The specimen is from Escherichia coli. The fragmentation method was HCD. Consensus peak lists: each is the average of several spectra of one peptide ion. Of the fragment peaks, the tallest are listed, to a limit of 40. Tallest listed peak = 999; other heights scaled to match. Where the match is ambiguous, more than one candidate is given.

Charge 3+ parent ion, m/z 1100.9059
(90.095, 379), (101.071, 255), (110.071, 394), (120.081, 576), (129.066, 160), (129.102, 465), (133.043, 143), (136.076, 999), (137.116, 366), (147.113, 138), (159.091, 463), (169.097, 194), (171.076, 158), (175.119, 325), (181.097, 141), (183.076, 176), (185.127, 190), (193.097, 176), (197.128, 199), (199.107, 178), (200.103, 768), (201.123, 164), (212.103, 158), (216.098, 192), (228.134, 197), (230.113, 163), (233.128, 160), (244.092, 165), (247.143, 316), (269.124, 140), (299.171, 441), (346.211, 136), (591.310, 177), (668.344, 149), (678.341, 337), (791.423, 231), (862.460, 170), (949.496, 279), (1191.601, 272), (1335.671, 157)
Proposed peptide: AQVINTNSLSLITQNNIN(deam)K(ac)NQSALSSSIER
Confidence in the match: moderate
Fragment assignments: b2 200.103, b3 299.171, y6 678.341, y1 175.119, y9 949.496, y11 1191.601, Q immonium 101.071, y7 791.423, y5 591.310, b2-NH3 183.076, y8 862.460